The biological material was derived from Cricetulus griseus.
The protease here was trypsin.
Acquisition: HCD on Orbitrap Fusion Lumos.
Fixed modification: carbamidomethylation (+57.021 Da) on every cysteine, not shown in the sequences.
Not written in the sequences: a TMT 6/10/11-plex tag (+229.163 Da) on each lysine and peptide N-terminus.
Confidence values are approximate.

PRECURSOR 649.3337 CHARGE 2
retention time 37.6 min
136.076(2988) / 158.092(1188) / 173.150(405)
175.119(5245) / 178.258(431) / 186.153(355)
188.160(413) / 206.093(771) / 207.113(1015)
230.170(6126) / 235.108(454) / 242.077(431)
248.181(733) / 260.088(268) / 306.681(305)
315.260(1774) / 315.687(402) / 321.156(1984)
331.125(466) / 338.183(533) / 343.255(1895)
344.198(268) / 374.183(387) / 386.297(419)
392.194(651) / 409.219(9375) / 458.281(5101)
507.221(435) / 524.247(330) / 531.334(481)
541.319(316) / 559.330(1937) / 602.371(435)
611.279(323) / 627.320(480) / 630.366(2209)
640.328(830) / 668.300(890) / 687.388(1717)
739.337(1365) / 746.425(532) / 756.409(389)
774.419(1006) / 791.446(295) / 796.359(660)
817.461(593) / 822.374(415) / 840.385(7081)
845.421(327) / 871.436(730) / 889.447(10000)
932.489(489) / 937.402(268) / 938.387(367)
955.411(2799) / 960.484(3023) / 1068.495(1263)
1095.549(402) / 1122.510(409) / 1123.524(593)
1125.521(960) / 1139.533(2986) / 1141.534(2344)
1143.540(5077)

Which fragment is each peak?
175.119: y1+ +R
338.183: y2+ +Y
409.219: y3+ +A
524.247: y4+ +D
611.279: y5+ +S
668.300: y6+ +G
739.337: y7+ +A
840.385: y8+ +T
955.411: y9+ +D
343.255: b1+ +L
458.281: b2+ +D
559.330: b3+ +T
630.366: b4+ +A
687.388: b5+ +G
774.419: b6+ +S
889.447: b7+ +D
960.484: b8+ +A
158.092: y1-NH3+
321.156: y2-NH3+
392.194: y3-NH3+
507.221: y4-NH3+
822.374: y8-H2O+
937.402: y9-H2O+
938.387: y9-NH3+
541.319: b3-H2O+
756.409: b6-H2O+
871.436: b7-H2O+
315.260: a1+
531.334: a3+
602.371: a4+
746.425: a6+
932.489: a8+
640.328: precursor-H2O++
207.113: AY-CO internal
235.108: AY internal
242.077: GSD-H2O internal
260.088: GSD internal
331.125: AGSD internal
136.076: immonium Y
230.170: tag ion

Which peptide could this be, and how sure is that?
LDTAGSDAYR
Certainty: 99%
Lower-ranked matches: none close

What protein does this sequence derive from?
Prostaglandin F2 receptor negative regulator (Ptgfrn, A0A9J7J584), residues 377 to 386 (not unique: other genes encoding it, 1).

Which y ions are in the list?
y1, y2, y3, y4, y5, y6, y7, y8 and y9.